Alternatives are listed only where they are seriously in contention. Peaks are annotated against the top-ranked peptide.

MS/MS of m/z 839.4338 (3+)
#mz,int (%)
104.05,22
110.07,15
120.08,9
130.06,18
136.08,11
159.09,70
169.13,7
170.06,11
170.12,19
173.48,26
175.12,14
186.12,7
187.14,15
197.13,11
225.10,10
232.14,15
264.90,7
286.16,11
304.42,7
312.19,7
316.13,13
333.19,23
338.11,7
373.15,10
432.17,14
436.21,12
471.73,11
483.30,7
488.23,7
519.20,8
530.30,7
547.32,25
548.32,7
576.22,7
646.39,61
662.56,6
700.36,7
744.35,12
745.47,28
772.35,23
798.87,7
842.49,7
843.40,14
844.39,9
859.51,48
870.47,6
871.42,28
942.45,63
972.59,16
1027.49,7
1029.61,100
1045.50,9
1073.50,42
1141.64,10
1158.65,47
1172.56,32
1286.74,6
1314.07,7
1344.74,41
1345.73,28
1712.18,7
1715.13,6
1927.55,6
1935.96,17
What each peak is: [(175.12, "y1"), (232.14, "y2"), (333.19, "y3"), (547.32, "y4"), (646.39, "y5"), (745.47, "y6"), (859.51, "y7"), (972.59, "y8"), (1029.61, "y9"), (1158.65, "y10"), (1344.74, "y11"), (432.17, "b3"), (519.20, "b4"), (576.22, "b5"), (772.35, "b7"), (871.42, "b8"), (436.21, "b8++"), (942.45, "b9"), (471.73, "b9++"), (1073.50, "b10"), (1172.56, "b11"), (744.35, "b13++"), (530.30, "y4-NH3"), (842.49, "y7-NH3"), (1141.64, "y10-NH3"), (1045.50, "a10"), (169.13, "internal PV-CO"), (197.13, "internal PV"), (225.10, "internal HS"), (286.16, "internal VW"), (316.13, "internal WE"), (373.15, "internal WEG"), (488.23, "internal AMVW"), (104.05, "Imm-M"), (110.07, "Imm-H"), (136.08, "Imm-Y"), (159.09, "Imm-W")]
Call: YMHSGPVVAMVWEGLNVVK[hydroxyisobutyryl]TGR - 90%
Elemental formula: C113H178N30O31S2
Theoretical neutral mass: 2515.2716 Da
Precursor error: +3.2 ppm
Matched intensity: 76%
Neutral mass: 2515.280 Da

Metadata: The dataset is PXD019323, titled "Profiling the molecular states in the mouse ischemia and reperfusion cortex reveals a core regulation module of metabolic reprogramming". The sample was taken from Mus musculus. The protease here was trypsin. For these measurements the instrument was Q Exactive Plus and fragmentation was done by HCD.